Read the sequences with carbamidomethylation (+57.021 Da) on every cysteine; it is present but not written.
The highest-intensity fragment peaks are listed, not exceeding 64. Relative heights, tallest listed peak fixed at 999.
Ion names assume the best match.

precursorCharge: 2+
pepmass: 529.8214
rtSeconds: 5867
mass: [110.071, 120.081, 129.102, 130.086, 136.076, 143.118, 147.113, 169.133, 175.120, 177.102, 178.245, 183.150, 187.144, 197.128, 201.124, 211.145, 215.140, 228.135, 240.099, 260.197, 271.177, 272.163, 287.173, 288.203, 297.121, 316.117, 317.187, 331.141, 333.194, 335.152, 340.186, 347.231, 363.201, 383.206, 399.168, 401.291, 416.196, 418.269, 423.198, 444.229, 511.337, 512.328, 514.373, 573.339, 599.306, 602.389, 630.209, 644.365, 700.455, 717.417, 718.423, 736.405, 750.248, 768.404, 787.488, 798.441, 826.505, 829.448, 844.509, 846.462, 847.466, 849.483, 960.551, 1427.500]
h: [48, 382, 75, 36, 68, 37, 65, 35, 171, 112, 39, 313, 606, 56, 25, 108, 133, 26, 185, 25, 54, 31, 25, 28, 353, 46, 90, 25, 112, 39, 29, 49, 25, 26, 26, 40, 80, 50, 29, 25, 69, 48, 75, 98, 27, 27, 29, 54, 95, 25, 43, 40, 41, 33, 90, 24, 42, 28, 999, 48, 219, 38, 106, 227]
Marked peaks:
y1 +R 175.120
y2 +L 288.203
y3 +L 401.291
y4 +L 514.373
y5 +W 700.455
y6 +S 787.488
y7 +G 844.509
b2 +TL 215.140
b3 +G 272.163
y2-NH3 271.177
y7-H2O 826.505
b2-H2O 197.128
a2 187.144
GSW internal 331.141
LGSW internal 444.229
Candidate: TLGSWLLLR
Assignment confidence: firm
Mass error: -0.2 ppm
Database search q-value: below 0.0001
From protein: Phospholipase A2-like domain-containing protein (g.30743, A0A1B6FSI9)

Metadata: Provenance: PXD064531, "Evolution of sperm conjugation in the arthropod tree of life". Recorded for this sample: organism: Cuerna striata; material: spermatostyles (pooled from several males); extract: SDS-PAGE gel slice, in-gel tryptic digest; fraction: gel slice 4. Peptides were produced with trypsin as the protease. Data acquired on Orbitrap Fusion Lumos.